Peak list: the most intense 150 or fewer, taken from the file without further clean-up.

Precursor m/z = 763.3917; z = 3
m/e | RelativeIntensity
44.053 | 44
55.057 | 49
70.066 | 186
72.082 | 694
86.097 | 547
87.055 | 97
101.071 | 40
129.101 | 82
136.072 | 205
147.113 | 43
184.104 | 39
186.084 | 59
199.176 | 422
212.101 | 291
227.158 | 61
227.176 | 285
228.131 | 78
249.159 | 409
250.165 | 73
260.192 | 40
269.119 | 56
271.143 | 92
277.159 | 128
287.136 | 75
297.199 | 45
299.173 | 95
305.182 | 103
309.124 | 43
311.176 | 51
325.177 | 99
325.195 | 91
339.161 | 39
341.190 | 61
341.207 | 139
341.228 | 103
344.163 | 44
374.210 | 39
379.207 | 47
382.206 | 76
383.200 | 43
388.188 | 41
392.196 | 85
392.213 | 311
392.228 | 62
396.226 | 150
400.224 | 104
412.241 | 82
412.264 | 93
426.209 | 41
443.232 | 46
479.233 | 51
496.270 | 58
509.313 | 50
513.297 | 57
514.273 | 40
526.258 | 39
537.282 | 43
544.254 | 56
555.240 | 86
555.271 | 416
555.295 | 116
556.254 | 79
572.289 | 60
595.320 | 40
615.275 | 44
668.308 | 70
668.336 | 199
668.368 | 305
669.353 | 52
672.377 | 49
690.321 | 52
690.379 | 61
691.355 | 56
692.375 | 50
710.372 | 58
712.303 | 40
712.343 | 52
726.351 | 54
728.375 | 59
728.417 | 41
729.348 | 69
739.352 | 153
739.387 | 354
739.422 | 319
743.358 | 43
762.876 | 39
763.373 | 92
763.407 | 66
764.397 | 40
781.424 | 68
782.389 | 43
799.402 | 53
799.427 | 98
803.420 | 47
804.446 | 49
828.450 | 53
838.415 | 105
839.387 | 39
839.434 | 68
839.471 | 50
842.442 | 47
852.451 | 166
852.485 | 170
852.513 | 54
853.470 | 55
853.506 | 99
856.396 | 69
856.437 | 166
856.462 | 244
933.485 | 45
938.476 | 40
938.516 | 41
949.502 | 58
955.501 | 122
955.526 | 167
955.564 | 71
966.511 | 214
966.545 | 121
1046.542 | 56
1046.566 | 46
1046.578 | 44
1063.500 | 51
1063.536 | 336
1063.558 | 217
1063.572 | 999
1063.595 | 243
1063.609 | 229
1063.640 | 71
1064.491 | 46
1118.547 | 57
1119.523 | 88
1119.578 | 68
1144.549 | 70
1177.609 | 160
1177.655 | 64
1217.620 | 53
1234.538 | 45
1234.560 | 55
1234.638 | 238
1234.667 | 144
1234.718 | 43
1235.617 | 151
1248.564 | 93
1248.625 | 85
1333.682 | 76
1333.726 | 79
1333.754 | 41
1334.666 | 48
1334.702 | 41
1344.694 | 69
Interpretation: IINATSQAGVVGNPNLALYSGTK (very strong, 99%)
PTMs: none | Error: -27.9 ppm | Bond coverage: 19 of 22 | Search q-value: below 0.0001 | Taxon: Limosilactobacillus reuteri | Measured neutral mass: 2287.153 Da | Residues whose order the peaks leave open: S6-Q7, G21-T22
Peak identities: 70.066: Imm-P; 72.082: Imm-V; 86.097: Imm-L/I; 87.055: Imm-N; 101.071: Imm-Q; 129.101: y(1)-H2O; 147.113: y(1); 184.104: int. NP-CO; 186.084: int. NA; 199.176: a(2); 212.101: int. NP; 227.176: b(2); 228.131: int. IN; 269.119: int. GNP; 271.143: int. VGN; 287.136: int. NAT; 299.173: int. INA; 305.182: y(3); 341.228: b(3); 374.210: y(4)-H2O; 388.188: int. ATSQ; 392.213: y(4); 396.226: int. PNLA; 400.224: int. INAT; 412.264: b(4); 496.270: b(5)-NH3; 509.313: int. PNLAL; 513.297: b(5); 537.282: y(5)-H2O; 555.271: y(5); 668.368: y(6); 672.377: int. PNLALY; 710.372: b(7)-H2O; 728.375: b(7); 739.387: y(7); 763.407: parent(3+); 781.424: b(8)-H2O; 782.389: b(8)-NH3; 799.427: b(8); 828.450: a(9); 838.415: b(9)-H2O; 839.434: b(9)-NH3; 852.485: y(8); 856.462: b(9); 938.476: b(10)-NH3; 949.502: y(9)-NH3; 955.526: b(10); 966.511: y(9); 1046.542: y(10)-NH3; 1063.572: y(10); 1177.609: y(11); 1217.620: y(12)-NH3; 1234.638: y(12); 1333.726: y(13)

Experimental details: Recorded for this sample: organism: Lactobacillus reuteri; strain: ATCC 23272; material: cell pellet; time: 60 h growth; medium: MRS broth, anaerobic. Proteins were cut into peptides with trypsin. The instrument in this experiment was TripleTOF 5600.